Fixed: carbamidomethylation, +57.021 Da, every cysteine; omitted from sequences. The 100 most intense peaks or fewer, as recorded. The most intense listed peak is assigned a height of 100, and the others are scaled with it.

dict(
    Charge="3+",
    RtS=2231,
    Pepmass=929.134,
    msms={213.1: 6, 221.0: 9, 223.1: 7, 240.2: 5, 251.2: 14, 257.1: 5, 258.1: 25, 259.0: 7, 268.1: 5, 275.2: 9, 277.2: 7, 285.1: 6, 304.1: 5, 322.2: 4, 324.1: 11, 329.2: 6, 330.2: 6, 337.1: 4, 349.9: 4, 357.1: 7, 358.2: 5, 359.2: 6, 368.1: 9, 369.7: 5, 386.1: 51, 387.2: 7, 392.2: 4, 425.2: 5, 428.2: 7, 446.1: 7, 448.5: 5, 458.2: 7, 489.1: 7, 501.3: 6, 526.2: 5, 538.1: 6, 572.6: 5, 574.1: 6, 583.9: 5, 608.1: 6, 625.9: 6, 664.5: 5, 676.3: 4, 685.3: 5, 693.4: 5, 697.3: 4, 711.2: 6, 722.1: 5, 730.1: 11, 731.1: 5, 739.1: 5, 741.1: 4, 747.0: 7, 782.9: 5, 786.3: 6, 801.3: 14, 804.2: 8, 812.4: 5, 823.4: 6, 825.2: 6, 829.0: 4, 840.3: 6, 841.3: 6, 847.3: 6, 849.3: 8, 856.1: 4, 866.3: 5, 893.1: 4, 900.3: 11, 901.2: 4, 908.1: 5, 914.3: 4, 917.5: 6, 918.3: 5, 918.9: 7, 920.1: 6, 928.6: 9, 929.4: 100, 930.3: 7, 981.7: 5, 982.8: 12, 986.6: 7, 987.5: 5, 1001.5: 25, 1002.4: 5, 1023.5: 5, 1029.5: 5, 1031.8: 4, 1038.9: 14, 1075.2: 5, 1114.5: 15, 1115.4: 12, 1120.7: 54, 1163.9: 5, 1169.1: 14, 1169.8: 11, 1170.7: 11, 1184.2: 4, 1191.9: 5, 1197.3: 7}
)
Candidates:
#1 TFHPDM(+15.99)EIKVEDNVLTVARPSDQK (confidence 99%)
Formula: C120H193N33O41S
Share of listed intensity explained: 24%
From protein: Large ribosomal subunit protein uL6 (rplF, P46898)
Stretches of unproven order: T1-H3, P4-E11, N13-V14, A18-R19, P20-D22, Q23-K24
Peak assignments:
| m/z | ion |
|---|---|
| 221.0 | a2 |
| 257.1 | y2-H2O |
| 258.1 | y2-NH3 |
| 275.2 | y2 |
| 368.1 | b3-H2O |
| 386.1 | b3 |
| 387.2 | b3 iso1 |
| 574.1 | y5 |
| 664.5 | y12++ |
| 722.1 | y13++ |
| 801.3 | y7 |
| 856.1 | b7-H2O |
| 893.1 | b15++ |
| 900.3 | y8 |
| 901.2 | y8 iso1 |
| 1001.5 | y9 |
| 1002.4 | y9 iso1 |
| 1114.5 | y10 |

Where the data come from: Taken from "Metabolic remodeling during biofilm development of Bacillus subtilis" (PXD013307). Taxonomy: Bacillus subtilis subsp. subtilis NCIB 3610 = ATCC 6051 = DSM 10. The sample: strain: NCIB 3610; material: pellicle biofilm cells; time: 28 h. Digestion was done with trypsin. Method used for fragmentation: HCD. Fragment masses are of low resolution, good to about 0.5 m/z.